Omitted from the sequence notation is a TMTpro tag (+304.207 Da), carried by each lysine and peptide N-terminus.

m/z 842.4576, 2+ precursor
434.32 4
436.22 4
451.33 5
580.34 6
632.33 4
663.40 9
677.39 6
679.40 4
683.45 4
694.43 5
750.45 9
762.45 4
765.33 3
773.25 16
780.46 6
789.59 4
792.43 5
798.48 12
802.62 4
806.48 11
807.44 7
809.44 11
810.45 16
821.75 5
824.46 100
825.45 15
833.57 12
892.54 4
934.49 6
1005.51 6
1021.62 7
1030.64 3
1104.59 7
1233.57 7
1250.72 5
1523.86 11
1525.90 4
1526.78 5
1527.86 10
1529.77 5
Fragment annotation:
- y1, 451.33
- y2, 580.34
- y3, 679.40
- y4, 750.45
- y6, 892.54
- y7, 1021.62
- y10, 1250.72
- b4, 663.40
- b5, 792.43
- b7, 934.49
- b8, 1005.51
- b9, 1104.59
- precursor-H2O²⁺, 833.57
Putative peptide: EGGDEAAAVEK (near certain)
Chemical formula: C59[13C]14H120N14[15N]4O26
Monoisotopic mass: 1682.8972 Da
Precursor error: +2.0 ppm
Bonds covered: 7 of 10
Protein match: A-kinase anchor protein 200 (Akap200, Q9VLL3)
Residues: 52-62

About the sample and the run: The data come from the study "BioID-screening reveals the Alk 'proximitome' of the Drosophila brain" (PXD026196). Sampled organism(s): Drosophila melanogaster. The sample: material: larval brain; extract: streptavidin pull-down of biotinylated proteins. Protein digestion was performed with trypsin. Mass spectrometer Orbitrap Fusion Lumos, fragmentation CID. Fragment tolerance: 0.5 m/z.